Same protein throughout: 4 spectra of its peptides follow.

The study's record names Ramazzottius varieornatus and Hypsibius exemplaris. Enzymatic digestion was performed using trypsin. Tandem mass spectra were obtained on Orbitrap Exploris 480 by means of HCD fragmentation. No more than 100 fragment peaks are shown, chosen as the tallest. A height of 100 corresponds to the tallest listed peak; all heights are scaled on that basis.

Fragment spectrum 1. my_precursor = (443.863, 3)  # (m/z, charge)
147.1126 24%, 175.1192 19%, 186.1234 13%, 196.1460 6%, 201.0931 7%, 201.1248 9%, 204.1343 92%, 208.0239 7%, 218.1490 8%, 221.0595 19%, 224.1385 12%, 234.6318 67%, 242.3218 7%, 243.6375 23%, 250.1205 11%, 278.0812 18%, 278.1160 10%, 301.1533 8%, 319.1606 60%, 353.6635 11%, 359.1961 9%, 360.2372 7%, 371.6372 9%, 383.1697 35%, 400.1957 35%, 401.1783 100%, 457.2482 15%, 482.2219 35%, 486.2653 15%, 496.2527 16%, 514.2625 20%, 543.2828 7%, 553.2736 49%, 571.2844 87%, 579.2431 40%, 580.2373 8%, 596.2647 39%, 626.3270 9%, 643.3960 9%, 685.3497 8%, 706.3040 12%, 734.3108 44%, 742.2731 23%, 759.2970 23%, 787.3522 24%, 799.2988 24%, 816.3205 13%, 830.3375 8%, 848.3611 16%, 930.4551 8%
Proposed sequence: ERDIGM(+31.99)NYDGK - fairly high
Peak labels: b3 = 401.1783, y2 = 204.1343, b5 = 571.2844, y3 = 319.1606, b5-H2O = 553.2736, b6 = 734.3108, y5-NH3 = 579.2431, y5 = 596.2647, b3-H2O = 383.1697, y4 = 482.2219, y1 = 147.1126, y7-NH3 = 799.2988, y6-NH3 = 742.2731, y6 = 759.2970, b4 = 514.2625, internal GM(+31.99) = 221.0595, internal M(+31.99)N = 278.0812, b4-H2O = 496.2527, b7 = 848.3611, a4 = 486.2653, y7 = 816.3205, y2-H2O = 186.1234, internal NY-CO = 250.1205, internal NY = 278.1160, y6-NH3^2 = 371.6372, b7-H2O = 830.3375, y3-H2O = 301.1533, b3^2 = 201.0931

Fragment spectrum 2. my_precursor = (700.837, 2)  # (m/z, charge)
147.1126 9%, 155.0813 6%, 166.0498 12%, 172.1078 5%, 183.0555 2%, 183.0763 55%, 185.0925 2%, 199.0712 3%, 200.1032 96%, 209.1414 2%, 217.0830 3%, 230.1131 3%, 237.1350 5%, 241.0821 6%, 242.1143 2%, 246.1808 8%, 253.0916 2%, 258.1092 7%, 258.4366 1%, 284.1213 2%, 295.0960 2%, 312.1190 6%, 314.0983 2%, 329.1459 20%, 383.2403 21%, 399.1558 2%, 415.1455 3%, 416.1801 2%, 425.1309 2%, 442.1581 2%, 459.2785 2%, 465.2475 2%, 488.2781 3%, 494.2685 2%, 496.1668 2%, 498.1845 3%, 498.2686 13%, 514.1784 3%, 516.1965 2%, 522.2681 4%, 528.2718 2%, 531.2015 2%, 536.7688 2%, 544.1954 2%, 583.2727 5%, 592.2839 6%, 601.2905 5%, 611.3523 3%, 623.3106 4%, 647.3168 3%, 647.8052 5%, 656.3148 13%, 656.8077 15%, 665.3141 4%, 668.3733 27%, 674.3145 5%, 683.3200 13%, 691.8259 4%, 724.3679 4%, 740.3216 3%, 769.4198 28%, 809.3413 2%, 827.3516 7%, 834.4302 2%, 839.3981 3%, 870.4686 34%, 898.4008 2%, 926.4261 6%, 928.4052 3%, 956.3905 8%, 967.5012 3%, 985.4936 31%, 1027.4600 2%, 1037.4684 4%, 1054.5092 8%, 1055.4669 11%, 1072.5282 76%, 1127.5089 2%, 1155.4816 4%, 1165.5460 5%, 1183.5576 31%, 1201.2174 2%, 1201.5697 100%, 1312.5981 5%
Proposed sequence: AQESDTTGLDHVK - high
Peak labels: y11 = 1201.5697, b2 = 200.1032, y10 = 1072.5282, b2-NH3 = 183.0763, y8 = 870.4686, y11-H2O = 1183.5576, y9 = 985.4936, y7 = 769.4198, y6 = 668.3733, y3 = 383.2403, b3 = 329.1459, y12-NH3^2 = 656.8077, y4 = 498.2686, y12-H2O^2 = 656.3148, y1 = 147.1126, y2 = 246.1808, y10-H2O = 1054.5092, internal QE = 258.1092, b3-NH3 = 312.1190, y11-H2O^2 = 592.2839, y11^2 = 601.2905, internal HV = 237.1350, a2 = 172.1078, y12-NH3 = 1312.5981, b11 = 1155.4816, y12^2 = 665.3141, precursor-H2O^2 = 691.8259, y5 = 611.3523, internal ES-H2O = 199.0712, internal QE-CO = 230.1131, b5-NH3 = 514.1784, internal ES = 217.0830, internal DH = 253.0916, b4 = 416.1801, b4-NH3 = 399.1558, y10^2 = 536.7688, b5 = 531.2015, internal HV-CO = 209.1414, internal LDHV = 465.2475

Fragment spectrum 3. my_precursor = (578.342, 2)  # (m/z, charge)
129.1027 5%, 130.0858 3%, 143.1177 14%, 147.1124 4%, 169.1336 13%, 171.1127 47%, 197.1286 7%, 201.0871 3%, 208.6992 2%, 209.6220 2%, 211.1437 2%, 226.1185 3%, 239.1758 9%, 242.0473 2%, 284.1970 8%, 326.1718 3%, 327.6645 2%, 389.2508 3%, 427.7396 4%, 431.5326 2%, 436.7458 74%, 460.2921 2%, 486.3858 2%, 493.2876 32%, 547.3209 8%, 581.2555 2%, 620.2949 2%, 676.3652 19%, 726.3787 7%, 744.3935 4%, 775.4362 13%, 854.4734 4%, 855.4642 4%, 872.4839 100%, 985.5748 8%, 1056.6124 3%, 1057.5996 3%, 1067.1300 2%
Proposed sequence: VALPVESANKK - high
Peak labels: y8 = 872.4839, y8^2 = 436.7458, b2 = 171.1127, y9^2 = 493.2876, y6 = 676.3652, a2 = 143.1177, y7 = 775.4362, internal PV-CO = 169.1336, y5 = 547.3209, y9 = 985.5748, b3 = 284.1970, internal PV = 197.1286, y1-H2O = 129.1027, y8-H2O^2 = 427.7396, y8-H2O = 854.4734, y8-NH3 = 855.4642, y1 = 147.1124, y1-NH3 = 130.0858, internal PVE = 326.1718, y10 = 1056.6124, y3 = 389.2508, internal LP = 211.1437, y4 = 460.2921

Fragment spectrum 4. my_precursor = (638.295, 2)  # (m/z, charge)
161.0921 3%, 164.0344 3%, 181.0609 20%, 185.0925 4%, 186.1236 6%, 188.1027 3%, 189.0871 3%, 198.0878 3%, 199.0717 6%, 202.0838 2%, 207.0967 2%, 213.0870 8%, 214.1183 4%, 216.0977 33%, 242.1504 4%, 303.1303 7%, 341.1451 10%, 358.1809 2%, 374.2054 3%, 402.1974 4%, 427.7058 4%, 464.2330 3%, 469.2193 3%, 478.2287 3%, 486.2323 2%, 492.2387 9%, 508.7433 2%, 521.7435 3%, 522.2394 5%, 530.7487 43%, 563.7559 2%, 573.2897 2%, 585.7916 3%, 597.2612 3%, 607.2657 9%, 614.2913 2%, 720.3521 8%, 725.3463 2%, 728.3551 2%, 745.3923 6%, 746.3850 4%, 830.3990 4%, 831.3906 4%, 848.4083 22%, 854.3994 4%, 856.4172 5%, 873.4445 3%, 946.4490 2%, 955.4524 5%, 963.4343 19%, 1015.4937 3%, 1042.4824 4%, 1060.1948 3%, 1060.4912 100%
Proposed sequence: SQPDQIDRETS - high
Peak labels: y9 = 1060.4912, y9^2 = 530.7487, b2 = 216.0977, y7 = 848.4083, y8 = 963.4343, internal QPD = 341.1451, y5 = 607.2657, y4 = 492.2387, y6 = 720.3521, internal PD = 213.0870, b2-NH3 = 199.0717, y9-NH3^2 = 522.2394, y9-H2O = 1042.4824, internal PD-CO = 185.0925, internal QI = 242.1504, y7-NH3 = 831.3906, y7-H2O = 830.3990, y2-H2O = 189.0871, b2-H2O = 198.0878, y9-H2O^2 = 521.7435, a2 = 188.1027, y2 = 207.0967

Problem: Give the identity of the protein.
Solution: Vitellogenin domain-containing protein (RvY_01091-1, A0A1D1UL60, Ramazzottius varieornatus).